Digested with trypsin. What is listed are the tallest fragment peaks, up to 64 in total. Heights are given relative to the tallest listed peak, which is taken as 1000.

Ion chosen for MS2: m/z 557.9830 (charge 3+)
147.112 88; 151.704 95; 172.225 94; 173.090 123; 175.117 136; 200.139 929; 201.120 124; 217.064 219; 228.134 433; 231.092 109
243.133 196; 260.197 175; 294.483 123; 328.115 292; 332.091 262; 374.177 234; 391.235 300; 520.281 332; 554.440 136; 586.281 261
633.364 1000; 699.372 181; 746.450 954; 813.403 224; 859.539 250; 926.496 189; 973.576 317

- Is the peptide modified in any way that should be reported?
  No, none.

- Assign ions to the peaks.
  m/z 147.112: y1 +K
m/z 260.197: y2 +L
m/z 391.235: y3 +M
m/z 520.281: y4 +E
m/z 633.364: y5 +L
m/z 746.450: y6 +L
m/z 859.539: y7 +L
m/z 973.576: y8 +N
m/z 228.134: b2 +NI
m/z 586.281: b6
m/z 699.372: b7 +L
m/z 813.403: b8 +N
m/z 926.496: b9 +L
m/z 200.139: a2
m/z 243.133: internal-LE
m/z 374.177: internal-LEM

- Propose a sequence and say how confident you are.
  NIAETGLNLLLEMLK (0.99)

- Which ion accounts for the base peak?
  m/z 633.364 = y5; the last 5 residues (LEMLK), charge 1+.

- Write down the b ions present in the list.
  b2, b6, b7, b8 and b9.

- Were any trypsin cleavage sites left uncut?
  No missed cleavages.